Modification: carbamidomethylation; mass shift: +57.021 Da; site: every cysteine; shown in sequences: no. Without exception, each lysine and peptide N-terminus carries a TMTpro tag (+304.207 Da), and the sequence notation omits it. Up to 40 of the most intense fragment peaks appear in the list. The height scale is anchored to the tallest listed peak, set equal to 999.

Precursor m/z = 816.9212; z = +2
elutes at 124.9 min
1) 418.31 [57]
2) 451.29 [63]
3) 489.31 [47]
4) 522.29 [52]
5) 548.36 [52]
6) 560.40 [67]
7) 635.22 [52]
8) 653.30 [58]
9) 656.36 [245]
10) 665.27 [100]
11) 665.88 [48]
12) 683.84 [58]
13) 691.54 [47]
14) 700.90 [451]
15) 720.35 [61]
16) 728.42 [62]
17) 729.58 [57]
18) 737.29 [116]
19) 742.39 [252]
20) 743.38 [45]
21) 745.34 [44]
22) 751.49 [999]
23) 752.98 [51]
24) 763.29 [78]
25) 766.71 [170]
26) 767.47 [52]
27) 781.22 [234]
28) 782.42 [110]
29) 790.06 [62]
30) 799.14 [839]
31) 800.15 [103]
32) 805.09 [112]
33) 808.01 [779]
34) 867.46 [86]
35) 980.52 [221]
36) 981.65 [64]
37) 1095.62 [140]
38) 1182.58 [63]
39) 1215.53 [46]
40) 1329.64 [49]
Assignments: 451.29 is y4; 653.30 is y6 +DS; 1215.53 is y11; 418.31 is b1 +L; 489.31 is b2 +A; 560.40 is b3 +A; 720.35 is b4 +C; 867.46 is b5 +F; 980.52 is b6 +L; 1095.62 is b7 +D; 1182.58 is b8 +S; 1329.64 is b9 +M(ox); 635.22 is y6-H2O; 808.01 is prec-H2O^2+; 981.65 is b6 iso1
Best hit: LAACFLDSM(ox)ATL (prob. 0.99)
PTMs: oxidation on M9
Monoisotopic mass: 1631.8224 Da
Mass error: +3.4 ppm
Share of listed intensity explained: 29%
Measured neutral mass: 1631.828 Da
Specificity: one end was not made by the enzyme
Order not shown by the fragments: A10-L12

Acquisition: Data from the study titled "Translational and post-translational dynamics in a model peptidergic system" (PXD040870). The biological source of the sample is Rattus norvegicus. Proteolysis: trypsin. How were the spectra acquired? On Orbitrap Fusion Lumos, using CID. Fragment tolerance: 0.5 m/z.